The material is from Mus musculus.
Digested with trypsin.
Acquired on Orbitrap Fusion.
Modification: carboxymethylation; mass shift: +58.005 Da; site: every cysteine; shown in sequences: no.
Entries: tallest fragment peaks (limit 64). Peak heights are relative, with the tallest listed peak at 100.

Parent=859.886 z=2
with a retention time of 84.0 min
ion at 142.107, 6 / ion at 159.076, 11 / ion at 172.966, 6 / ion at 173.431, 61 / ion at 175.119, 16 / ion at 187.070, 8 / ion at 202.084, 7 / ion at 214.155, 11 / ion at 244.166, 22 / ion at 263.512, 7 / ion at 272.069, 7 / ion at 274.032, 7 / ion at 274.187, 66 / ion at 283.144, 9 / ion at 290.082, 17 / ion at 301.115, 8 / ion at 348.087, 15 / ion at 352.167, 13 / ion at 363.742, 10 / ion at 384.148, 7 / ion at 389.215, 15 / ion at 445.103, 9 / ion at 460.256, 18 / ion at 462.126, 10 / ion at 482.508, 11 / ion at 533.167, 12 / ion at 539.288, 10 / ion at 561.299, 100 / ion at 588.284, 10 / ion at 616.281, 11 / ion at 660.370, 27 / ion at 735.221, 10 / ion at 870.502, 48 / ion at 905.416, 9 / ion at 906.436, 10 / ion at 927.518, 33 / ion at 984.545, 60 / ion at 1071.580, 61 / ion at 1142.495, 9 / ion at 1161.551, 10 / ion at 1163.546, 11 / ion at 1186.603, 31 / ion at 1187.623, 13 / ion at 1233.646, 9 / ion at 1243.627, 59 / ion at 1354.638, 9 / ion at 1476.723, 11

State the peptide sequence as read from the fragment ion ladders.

Given a precursor m/z of 859.886 and a charge of 2+, the neutral mass equals 1717.757 Da.

y ladder from the C-terminus, baseline water + proton = 19.018:
y1 175.119: +156.101 = R
y2 274.187: +99.068 = V
y3 389.215: +115.028 = D
y4 460.256: +71.041 = A
y5 561.299: +101.043 = T
y6 660.370: +99.071 = V
y8 870.502: +210.132 = a gap that fits L/I + P (order open)
y9 927.518: +57.016 = G
y10 984.545: +57.027 = G
y11 1071.580: +87.035 = S
y12 1186.603: +115.023 = D
y13 1243.627: +57.024 = G
MH+ - last y ion: 475.14 = an unread stretch

b ladder from the N-terminus, baseline proton = 1.007:
b ion 187.070: +186.063 = a gap that fits W, or A + D, or E + G (order open)
b ion 348.087: +161.017 = C(+58.01)
b ion 533.167: +185.080 = a gap that fits A + N, or G + Q (order open)
b ion 735.221: +202.054 = a gap that fits D + S (order open)

From b 348.087, y 1243.627 and the neutral mass: 128.06 = Q

Combined: [186.063 Da]CQGDSGG[210.132 Da]VTADVR. These steps give only the mass of each gap.

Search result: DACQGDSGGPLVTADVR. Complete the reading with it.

Gap 186.063 -> DA (186.064)
Gap 210.132 -> PL (210.137)
The peptide's calculated mass is 1717.758 Da.

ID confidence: 99%
Matched peaks:
- 175.119: y1
- 274.187: y2
- 389.215: y3
- 460.256: y4
- 561.299: y5
- 660.370: y6
- 870.502: y8
- 927.518: y9
- 984.545: y10
- 1071.580: y11
- 1186.603: y12
- 1243.627: y13
- 187.070: b2
- 348.087: b3
- 533.167: b5
- 735.221: b7
- 159.076: a2
- 202.084: int. SGG
- 290.082: int. CQ
- 301.115: int. QGD
- 462.126: int. CQGD